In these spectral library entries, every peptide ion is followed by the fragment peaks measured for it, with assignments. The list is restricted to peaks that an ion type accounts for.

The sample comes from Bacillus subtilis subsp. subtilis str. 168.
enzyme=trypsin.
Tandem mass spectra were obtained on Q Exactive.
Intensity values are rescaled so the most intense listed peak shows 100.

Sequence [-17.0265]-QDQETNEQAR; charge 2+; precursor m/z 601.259
101.072	49	immonium Q
175.120	45	y1+
227.067	40	b2+
244.094	28	internal DQ
246.157	42	y2+
355.125	82	b3+
374.217	37	y3+
484.170	17	b4+
503.261	18	y4+
617.305	100	y5+
718.349	92	y6+
847.399	40	y7+
ID confidence: firm, 99%

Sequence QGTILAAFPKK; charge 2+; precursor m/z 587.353
129.103	56	y1-H2O+
130.087	37	y1-NH3+
147.114	34	y1+
168.077	16	b2-H2O+
226.156	55	internal PK
269.125	16	b3-H2O+
270.111	14	b3-NH3+
275.210	13	y2+
372.263	100	y3+
383.195	26	b4-NH3+
496.283	15	b5-NH3+
578.354	31	prec-H2O++
590.364	24	y5+
637.365	17	b7-H2O+
661.408	87	y6+
774.492	84	y7+
784.434	15	b8-H2O+
887.578	16	y8+
988.621	17	y9+
ID confidence: firm, 99%

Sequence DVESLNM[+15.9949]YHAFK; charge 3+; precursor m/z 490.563
102.055	9	immonium E
104.053	4	immonium M
110.072	14	immonium H
120.081	19	immonium F
129.102	27	y1-H2O+
130.087	14	y1-NH3+
136.076	41	immonium Y
147.113	25	y1+
173.129	16	internal SL-CO
183.113	3	y3++
187.108	100	a2+
189.088	2	internal ES-CO
199.072	4	internal ES-H2O
200.139	5	internal LN-CO
201.124	8	internal SL
215.103	12	b2+
217.082	2	internal ES
228.135	4	internal LN
294.181	6	y2+
333.178	7	y5++
365.219	7	y3+
502.277	5	y4+
520.260	3	y8++
665.341	4	y5+
748.380	3	y6-CH4SO+
862.425	6	y7-CH4SO+
926.422	8	y7+
1237.573	3	y10-H2O+
ID confidence: firm, 99%

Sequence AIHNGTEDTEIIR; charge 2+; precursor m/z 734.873
110.072	100	immonium H
157.134	16	a2+
175.119	17	y1+
224.114	4	internal HN-CO
251.150	3	internal IH
252.109	27	internal HN
288.203	4	y2+
304.175	16	b3-H2O+
322.187	38	b3+
401.289	3	y3+
436.229	6	b4+
631.377	15	y5+
633.813	4	y11-H2O++
634.301	5	y11-NH3++
746.409	4	y6+
875.447	10	y7+
976.491	5	y8+
1033.512	42	y9+
1130.535	16	y10-NH3+
1147.558	69	y10+
1284.620	31	y11+
ID confidence: firm, 99%

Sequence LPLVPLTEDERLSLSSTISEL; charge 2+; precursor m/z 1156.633
183.149	39	a2+
185.165	4	internal LV-CO
189.087	3	internal ST
197.129	2	internal VP
211.144	98	b2+
213.160	2	internal LV
217.082	9	internal SE
243.134	5	y2-H2O+
261.146	2	y2+
296.234	2	a3+
306.218	9	b3-H2O+
310.212	74	internal PLV
312.190	2	internal PLT
324.228	100	b3+
330.164	2	y3-H2O+
348.176	3	y3+
389.201	1	internal LSST
395.302	59	a4+
423.297	55	b4+
520.344	1	b5+
556.259	2	internal PLTED
633.435	2	b6+
917.509	1	b17-H2O++
945.494	1	y17++
1205.668	1	y11+
1334.719	11	y12+
1449.730	2	y13+
1578.773	2	y14+
1679.814	3	y15+
1792.895	1	y16+
1871.927	5	y17-H2O+
1889.977	53	y17+
1989.038	1	y18+
ID confidence: firm, 99%

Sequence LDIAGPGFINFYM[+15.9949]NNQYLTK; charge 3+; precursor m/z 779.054
120.081	91	immonium F
129.102	19	y1-H2O+
130.086	18	y1-NH3+
136.076	100	immonium Y
147.113	34	y1+
155.081	16	internal GP
157.133	9	internal IA-CO
185.129	14	internal IA
201.123	24	a2+
212.102	8	internal GPG
228.135	13	internal IN
229.118	55	b2+
230.150	9	y2-H2O+
233.165	7	internal FI-CO
242.149	7	internal IAG
248.160	55	y2+
261.159	9	internal FI
300.155	14	internal DIA
302.150	17	internal PGF
342.204	35	b3+
357.179	21	internal DIAG
359.172	7	internal GPGF
361.245	21	y3+
415.234	8	internal PGFI
442.266	7	a5+
470.260	6	b5+
524.309	13	y4+
652.365	7	y5+
766.413	14	y6+
771.398	9	b8+
880.455	37	y7+
963.485	14	y8-CH4SO+
1027.486	28	y8+
1126.552	14	y9-CH4SO+
1190.548	21	y9+
1337.617	9	y10+
1387.666	6	y11-CH4SO+
ID confidence: firm, 99%